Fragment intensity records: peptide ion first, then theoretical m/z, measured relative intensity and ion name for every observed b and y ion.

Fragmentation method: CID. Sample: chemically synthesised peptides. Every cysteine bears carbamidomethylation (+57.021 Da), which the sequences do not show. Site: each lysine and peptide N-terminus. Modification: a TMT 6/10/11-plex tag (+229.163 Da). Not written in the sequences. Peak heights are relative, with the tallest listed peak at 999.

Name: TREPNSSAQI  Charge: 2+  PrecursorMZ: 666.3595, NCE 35
260.160/20 <y2>; 331.198/20 <y3>; 414.232/20 <b5(2+)>; 457.748/30 <b6(2+)>; 487.319/60 <b2>; 501.254/50 <y9(2+)>; 505.262/40 <y5>; 536.783/110 <b8(2+)>; 600.812/999 <b9(2+)>; 616.362/120 <b3>;
619.305/120 <y6>; 716.357/90 <y7>; 827.457/30 <b5>; 845.400/20 <y8>; 914.489/10 <b6>; 1001.501/50 <y9>; 1072.558/120 <b8>

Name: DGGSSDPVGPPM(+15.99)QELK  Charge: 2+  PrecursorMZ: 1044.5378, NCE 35
345.197/50 <b1>; 376.276/25 <y1>; 489.360/25 <y2>; 633.304/25 <b5>; 748.331/999 <b6>; 944.452/175 <b8>; 1001.474/125 <b9>; 1087.602/75 <y7>; 1144.623/100 <y8>; 1340.745/225 <y10>;
1342.615/375 <b12>

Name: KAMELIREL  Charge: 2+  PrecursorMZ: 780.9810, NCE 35
417.246/40 <y3>; 452.252/50 <y7(2+)>; 459.778/70 <b4(2+)>; 516.320/260 <b5(2+)>; 530.330/70 <y4>; 572.862/180 <b6(2+)>; 587.428/210 <b1>; 643.414/320 <y5>; 650.912/749 <b7(2+)>; 658.465/310 <b2>;
715.434/999 <b8(2+)>; 772.456/539 <y6>; 789.506/40 <b3>; 903.497/60 <y7>; 918.548/260 <b4>; 974.534/170 <y8>; 1031.632/120 <b5>; 1144.716/110 <b6>; 1300.818/10 <b7>

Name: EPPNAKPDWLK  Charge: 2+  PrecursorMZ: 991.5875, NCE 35
359.213/50 <b1>; 376.276/40 <y1>; 456.266/10 <b2>; 489.360/20 <y2>; 654.372/80 <b8(2+)>; 658.411/10 <y7(2+)>; 667.361/10 <b4>; 675.439/230 <y3>; 715.432/40 <y8(2+)>; 738.398/30 <b5>;
747.411/20 <b9(2+)>; 763.958/40 <y9(2+)>; 790.466/20 <y4>; 803.953/80 <b10(2+)>; 812.485/999 <y10(2+)>; 887.519/150 <y5>; 1095.656/80 <b6>; 1244.777/20 <y6>; 1307.736/140 <b8>; 1315.814/20 <y7>;
1429.857/10 <y8>; 1493.815/10 <b9>; 1526.910/10 <y9>; 1606.899/30 <b10>; 1623.962/90 <y10>

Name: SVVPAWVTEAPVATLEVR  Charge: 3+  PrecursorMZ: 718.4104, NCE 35
274.187/20 <y2>; 403.230/50 <y3>; 416.271/10 <b2>; 442.764/110 <y8(2+)>; 478.282/40 <y9(2+)>; 515.339/130 <b3>; 516.314/90 <y4>; 593.327/60 <y11(2+)>; 612.392/10 <b4>; 617.362/90 <y5>;
642.862/20 <y12(2+)>; 683.429/140 <b5>; 688.399/110 <y6>; 735.901/20 <y13(2+)>; 787.467/30 <y7>; 819.946/60 <y15(2+)>; 869.508/160 <b6>; 884.520/999 <y8>; 955.557/290 <y9>; 968.577/160 <b7>;
1069.624/10 <b8>; 1084.600/60 <y10>; 1185.647/50 <y11>; 1198.667/30 <b9>; 1269.704/80 <b10>

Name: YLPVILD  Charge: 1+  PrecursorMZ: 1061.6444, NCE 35
360.213/10 <y3>; 393.234/300 <b1>; 459.281/20 <y4>; 506.318/909 <b2>; 556.334/100 <y5>; 603.370/110 <b3>; 669.418/90 <y6>; 702.439/729 <b4>; 815.523/999 <b5>; 928.607/879 <b6>

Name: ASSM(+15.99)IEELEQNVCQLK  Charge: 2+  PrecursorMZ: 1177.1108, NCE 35
376.276/599 <y1>; 489.360/400 <y2>; 617.418/200 <y3>; 777.449/999 <y4>; 864.433/400 <b6>; 876.517/400 <y5>; 990.560/799 <y6>; 993.476/400 <b7>; 1106.560/400 <b8>; 1118.619/799 <y7>;
1235.603/400 <b9>; 1247.661/799 <y8>; 1360.746/599 <y9>; 1363.661/200 <b10>; 1489.788/400 <y10>; 1576.773/200 <b12>; 1618.831/400 <y11>

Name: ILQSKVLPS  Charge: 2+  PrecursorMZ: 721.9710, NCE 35
343.254/30 <b1>; 456.338/20 <b2>; 514.847/90 <b5(2+)>; 550.847/40 <y8(2+)>; 564.381/250 <b6(2+)>; 584.397/20 <b3>; 620.923/999 <b7(2+)>; 669.450/20 <b8(2+)>; 671.429/20 <b4>; 859.545/20 <y6>;
987.604/20 <y7>; 1100.688/40 <y8>; 1127.755/10 <b6>; 1240.839/20 <b7>